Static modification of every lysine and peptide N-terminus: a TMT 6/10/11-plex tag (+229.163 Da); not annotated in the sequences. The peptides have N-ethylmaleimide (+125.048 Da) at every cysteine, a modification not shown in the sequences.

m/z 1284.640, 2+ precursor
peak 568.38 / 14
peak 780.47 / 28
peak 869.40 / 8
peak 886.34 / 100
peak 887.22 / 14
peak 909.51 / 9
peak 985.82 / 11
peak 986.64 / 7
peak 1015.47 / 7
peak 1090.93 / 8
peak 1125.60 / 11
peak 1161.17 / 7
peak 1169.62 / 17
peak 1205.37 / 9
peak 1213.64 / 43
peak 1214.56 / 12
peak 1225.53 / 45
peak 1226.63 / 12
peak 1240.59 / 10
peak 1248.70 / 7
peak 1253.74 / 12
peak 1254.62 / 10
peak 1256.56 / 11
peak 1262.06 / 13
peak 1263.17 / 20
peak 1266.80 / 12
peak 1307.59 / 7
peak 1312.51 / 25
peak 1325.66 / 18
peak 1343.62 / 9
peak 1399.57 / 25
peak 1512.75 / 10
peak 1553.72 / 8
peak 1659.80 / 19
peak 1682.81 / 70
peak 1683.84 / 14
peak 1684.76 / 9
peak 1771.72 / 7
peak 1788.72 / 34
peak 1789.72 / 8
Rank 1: QPLPDEFLSSPLEPGACNGSR
Posterior probability: 0.90
Modifications: only the fixed ones; Chemical formula: C109[13C]4H175N28[15N]O37S; Theoretical neutral mass: 2567.2529 Da; Explained intensity: 71%; Backbone bonds with an ion: 9 of 20; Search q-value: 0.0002; Protein's organism: Mus musculus; Residues the ladder does not order: Q1-L3, P4-D5, P11-L12, P14-R21
Marked peaks: 886.34 [y8], 1682.81 [b13], 1225.53 [y11], 1788.72 [y16], 780.47 [b5], 1399.57 [y13], 1312.51 [y12], 1659.80 [y15], 1325.66 [b10-H2O], 1169.62 [b8], 887.22 [y8 isotope], 568.38 [b3], 1683.84 [b13 isotope], 1226.63 [y11 isotope], 1256.56 [b9], 1512.75 [y14], 1343.62 [b10], 909.51 [b6], 1553.72 [b12], 1789.72 [y16 isotope], 869.40 [y8-NH3], 1015.47 [y9], 1771.72 [y16-NH3]

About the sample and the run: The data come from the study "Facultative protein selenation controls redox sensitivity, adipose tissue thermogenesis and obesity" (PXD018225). The sample originates from Mus musculus. Protein cleavage by trypsin. Acquired on LTQ Orbitrap Velos with CID. Expect fragment mass errors of up to 0.5 m/z.